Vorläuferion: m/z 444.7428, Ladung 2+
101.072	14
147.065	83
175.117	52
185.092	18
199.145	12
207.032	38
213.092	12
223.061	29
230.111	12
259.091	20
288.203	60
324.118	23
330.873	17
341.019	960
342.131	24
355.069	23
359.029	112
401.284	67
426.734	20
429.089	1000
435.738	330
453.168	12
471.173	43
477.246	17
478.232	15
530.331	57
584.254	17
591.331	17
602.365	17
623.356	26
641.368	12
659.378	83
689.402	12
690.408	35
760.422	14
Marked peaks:
ion	m/z
y1	175.117
y2	288.203
y3	401.284
y4	530.331
y5	659.378
y6	760.422
b2	230.111
y5-H2O	641.368
b3-NH3	342.131
b4-NH3	471.173
b5-NH3	584.254
a1	101.072
precursor-H2O(2+)	435.738
Sequence: QTEELLR [0.99]
Molecular formula: C37H65N11O14; Precursor mass error: -0.2 ppm; Intensity explained: 24%; Bond coverage: 6 of 6; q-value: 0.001; Precursor neutral mass: 887.471 Da

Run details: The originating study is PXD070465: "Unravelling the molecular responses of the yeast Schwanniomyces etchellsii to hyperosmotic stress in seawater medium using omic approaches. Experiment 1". Protease for the digest: trypsin. The experiment used TripleTOF 6600+ as its mass spectrometer.